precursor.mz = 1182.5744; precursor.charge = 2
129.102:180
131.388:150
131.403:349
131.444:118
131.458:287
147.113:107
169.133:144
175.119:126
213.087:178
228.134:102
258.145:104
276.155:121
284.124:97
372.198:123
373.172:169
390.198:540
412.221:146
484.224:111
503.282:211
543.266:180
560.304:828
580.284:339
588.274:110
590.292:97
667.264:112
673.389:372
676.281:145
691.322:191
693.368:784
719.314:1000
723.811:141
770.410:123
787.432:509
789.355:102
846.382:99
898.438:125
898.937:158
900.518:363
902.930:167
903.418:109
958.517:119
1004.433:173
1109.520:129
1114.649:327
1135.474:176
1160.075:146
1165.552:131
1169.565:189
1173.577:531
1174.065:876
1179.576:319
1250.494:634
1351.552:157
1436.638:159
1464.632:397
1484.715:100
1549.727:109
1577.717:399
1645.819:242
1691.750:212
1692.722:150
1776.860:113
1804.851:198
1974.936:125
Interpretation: SGARESMPGMMDTILNLGLNEK, probability 99%
Mods: none
Chemical formula: C97H166N28O34S3
Bonds covered: 15 of 21
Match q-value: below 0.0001
From protein: Pyruvate, phosphate dikinase (Amuc_1974, B2UNS1)
Species: Akkermansia muciniphila
Neutral mass: 2363.134 Da
Order not fixed by the main ion series: S1-R4, E5-S6, P8-M10
Peak identities:
y1-H2O 129.102
y1 147.113
int LN 228.134
y2-H2O 258.145
y2 276.155
b4 372.198
y3-NH3 373.172
y3 390.198
b5-NH3 484.224
y4 503.282
y5 560.304
b6 588.274
b13-H2O 2+ 667.264
y6 673.389
b13 2+ 676.281
a7 691.322
b7 719.314
b14-H2O 2+ 723.811
y7-NH3 770.410
y7 787.432
b15 2+ 789.355
b16 2+ 846.382
y8 900.518
b17 2+ 902.930
b10 1004.433
b21 2+ 1109.520
y10 1114.649
b11 1135.474
p-H2O 2+ 1173.577
p-NH3 2+ 1174.065
b12 1250.494
b13 1351.552
a14 1436.638
b14 1464.632
a15 1549.727
b15 1577.717
y15 1645.819
b16 1691.750
y16 1776.860
b17 1804.851
b19 1974.936

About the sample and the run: Material from Akkermansia muciniphila ATCC BAA-835 was analysed. Recorded for this sample: strain: MucT (ATCC BAA-835); material: cells; medium: basal medium; treatment: vehicle control; time: 12 h. Proteins were cut into peptides with trypsin. Which instrument and fragmentation? Orbitrap Exploris 480 and HCD.